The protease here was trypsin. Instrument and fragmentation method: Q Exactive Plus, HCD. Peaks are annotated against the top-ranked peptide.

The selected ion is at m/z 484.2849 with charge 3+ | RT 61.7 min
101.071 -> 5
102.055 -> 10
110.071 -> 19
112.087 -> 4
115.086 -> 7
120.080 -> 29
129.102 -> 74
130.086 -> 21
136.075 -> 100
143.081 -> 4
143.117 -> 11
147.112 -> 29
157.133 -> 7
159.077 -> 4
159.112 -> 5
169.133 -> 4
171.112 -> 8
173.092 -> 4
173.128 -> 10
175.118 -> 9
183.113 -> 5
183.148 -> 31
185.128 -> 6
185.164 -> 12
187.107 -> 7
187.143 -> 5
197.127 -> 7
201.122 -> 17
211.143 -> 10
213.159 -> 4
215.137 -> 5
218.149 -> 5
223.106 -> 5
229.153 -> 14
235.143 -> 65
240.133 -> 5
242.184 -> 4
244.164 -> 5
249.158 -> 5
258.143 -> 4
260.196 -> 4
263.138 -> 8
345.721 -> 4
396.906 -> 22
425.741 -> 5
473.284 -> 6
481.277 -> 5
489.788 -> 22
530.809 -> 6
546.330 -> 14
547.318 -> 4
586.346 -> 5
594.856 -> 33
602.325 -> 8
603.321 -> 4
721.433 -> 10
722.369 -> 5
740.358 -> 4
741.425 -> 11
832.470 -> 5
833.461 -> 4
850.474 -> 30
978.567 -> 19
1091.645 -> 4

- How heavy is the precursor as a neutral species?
  That works out to 1449.833 Da: (m/z − 1.00728) × 3.

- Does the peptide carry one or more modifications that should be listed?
  No modification to report.

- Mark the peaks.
  147.112: y1, 721.433: y6, 850.474: y7, 425.741: y7²⁺, 978.567: y8, 489.788: y8²⁺, 1091.645: y9, 546.330: y9²⁺, 594.856: y10²⁺, 396.906: y10³⁺, 263.138: b2, 129.102: y1-H2O, 130.086: y1-NH3, 832.470: y7-H2O, 481.277: y8-NH3²⁺, 586.346: y10-NH3²⁺, 235.143: a2, 169.133: int. VP-CO, 183.148: int. PL-CO, 187.143: int. TI-CO, 197.127: int. VP, 211.143: int. PL, 215.137: int. TI, 240.133: int. KE-H2O, 242.184: int. LK, 258.143: int. KE, 102.055: Imm-E, 112.087: Imm-R-NH3, 120.080: Imm-F, 136.075: Imm-Y

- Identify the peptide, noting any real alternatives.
  * YVPLKETIRGFK (0.99)